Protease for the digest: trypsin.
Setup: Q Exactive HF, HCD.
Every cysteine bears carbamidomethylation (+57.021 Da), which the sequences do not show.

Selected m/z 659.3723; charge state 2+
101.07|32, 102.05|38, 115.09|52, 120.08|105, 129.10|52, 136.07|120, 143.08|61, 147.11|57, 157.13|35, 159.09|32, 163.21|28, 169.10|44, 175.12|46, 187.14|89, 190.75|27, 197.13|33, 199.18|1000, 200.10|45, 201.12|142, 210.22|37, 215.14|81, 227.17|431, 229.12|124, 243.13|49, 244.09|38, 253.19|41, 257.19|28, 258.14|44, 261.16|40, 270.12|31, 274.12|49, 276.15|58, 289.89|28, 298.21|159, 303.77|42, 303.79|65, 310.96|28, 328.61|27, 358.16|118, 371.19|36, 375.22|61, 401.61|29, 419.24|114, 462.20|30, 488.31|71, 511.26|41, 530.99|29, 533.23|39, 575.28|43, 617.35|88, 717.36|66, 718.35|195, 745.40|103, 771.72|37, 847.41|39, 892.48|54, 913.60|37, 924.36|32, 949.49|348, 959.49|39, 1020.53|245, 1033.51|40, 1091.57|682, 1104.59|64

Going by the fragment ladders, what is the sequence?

The precursor ion (m/z 659.3723, charge 2+) has a neutral mass of 1316.730 Da.

Stepping through the y ions from the C-terminus, beginning from water plus a proton (19.018):
y1 147.11: +128.09 = K
y2 276.15: +129.04 = E
y3 375.22: +99.07 = V
y4 488.31: +113.09 = L/I
y5 617.35: +129.04 = E
y6 745.40: +128.05 = Q
y7 892.48: +147.08 = F
y8 949.49: +57.01 = G
y9 1020.53: +71.04 = A
y10 1091.57: +71.04 = A
Remaining mass between the last y ion and MH+: 226.17 = a mass that would fit L/I + L/I

b series | from N-terminus | start H+ (1.007):
b2 227.17: +226.16 = a mass that would fit L/I + L/I
b3 298.21: +71.04 = A

That gives {226.16}AAGFQELVEK; these steps do not settle the rest. Mass does not tell L from I, so L stands for either.

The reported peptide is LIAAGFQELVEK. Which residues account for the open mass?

The gap of 226.16 is LI, calculated 226.168.
The peptide's calculated mass is 1316.734 Da.

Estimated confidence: 99%
Peak labels: [(101.07, "immonium Q"), (102.05, "immonium E"), (115.09, "int. AA-CO"), (120.08, "immonium F"), (129.10, "y1-H2O"), (143.08, "int. AA"), (147.11, "y1"), (199.18, "a2"), (200.10, "int. AAG"), (201.12, "int. VE-CO"), (215.14, "int. EL-CO"), (227.17, "b2"), (229.12, "int. VE"), (243.13, "int. EL"), (258.14, "y2-H2O"), (276.15, "y2"), (298.21, "b3"), (371.19, "int. QEL"), (375.22, "y3"), (462.20, "int. GFQE"), (488.31, "y4"), (617.35, "y5"), (745.40, "y6"), (892.48, "y7"), (949.49, "y8"), (1020.53, "y9"), (1091.57, "y10")]